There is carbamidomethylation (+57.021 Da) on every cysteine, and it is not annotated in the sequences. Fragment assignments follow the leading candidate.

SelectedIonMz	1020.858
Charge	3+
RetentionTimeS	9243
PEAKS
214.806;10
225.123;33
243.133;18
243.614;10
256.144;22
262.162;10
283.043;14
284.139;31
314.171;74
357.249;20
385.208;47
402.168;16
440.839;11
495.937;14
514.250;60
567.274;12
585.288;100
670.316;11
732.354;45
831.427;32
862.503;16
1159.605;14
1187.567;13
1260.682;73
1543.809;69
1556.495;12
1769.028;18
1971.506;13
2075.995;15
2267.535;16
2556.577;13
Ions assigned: 357.249 (y3), 862.503 (y7), 1260.682 (y11), 1543.809 (y13), 243.133 (b2), 314.171 (b3), 385.208 (b4), 514.250 (b5), 585.288 (b6), 732.354 (b7), 831.427 (b8), 1159.605 (b11), 225.123 (b2-H2O), 567.274 (b6-H2O), 256.144 (internal-PW-CO), 284.139 (internal-PW)
Peptide matches: {"(ac)-SLAAEAFVSQLSAAEPWPETATLYQPLK": "90%"}
Modified residues: acetylation on the N-terminus | Chemical formula: C141H214N32O44 | Share of listed intensity explained: 77% | Backbone bonds with an ion: 12 of 27 | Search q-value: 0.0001 | Organism: Sparus aurata | Precursor neutral mass: 3059.552 Da

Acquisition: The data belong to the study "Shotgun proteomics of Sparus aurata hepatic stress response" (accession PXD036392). The sample was obtained from Sparus aurata. Sample details: material: liver; trial: net handling; time: 45 days. The proteins had been digested by trypsin. Instrument = Q Exactive.